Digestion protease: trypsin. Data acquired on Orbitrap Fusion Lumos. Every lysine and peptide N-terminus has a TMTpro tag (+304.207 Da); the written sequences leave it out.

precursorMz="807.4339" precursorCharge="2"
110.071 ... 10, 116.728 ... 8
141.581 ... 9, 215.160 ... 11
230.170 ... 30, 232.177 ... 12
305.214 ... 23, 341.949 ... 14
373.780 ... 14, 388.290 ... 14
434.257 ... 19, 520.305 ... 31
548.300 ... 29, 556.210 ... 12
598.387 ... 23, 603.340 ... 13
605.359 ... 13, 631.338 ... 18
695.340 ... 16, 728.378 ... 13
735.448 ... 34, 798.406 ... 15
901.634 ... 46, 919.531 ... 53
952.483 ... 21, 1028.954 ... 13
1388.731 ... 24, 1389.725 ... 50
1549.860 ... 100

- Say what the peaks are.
    919.531 y5
  735.448 y3
  520.305 a2
  548.300 b2
  305.214 cleaved tag
  598.387 y2
  952.483 b6-CH4SO
  434.257 b1
  631.338 b3-CH4SO
  695.340 b3
  110.071 Imm-H

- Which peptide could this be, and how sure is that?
  ENM(ox)PSHFK (very high)

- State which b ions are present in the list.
  b1, b2 and b3.

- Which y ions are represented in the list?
  y2, y3 and y5.

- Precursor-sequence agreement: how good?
  With a calculated m/z of 807.4337, the error comes to +0.2 ppm.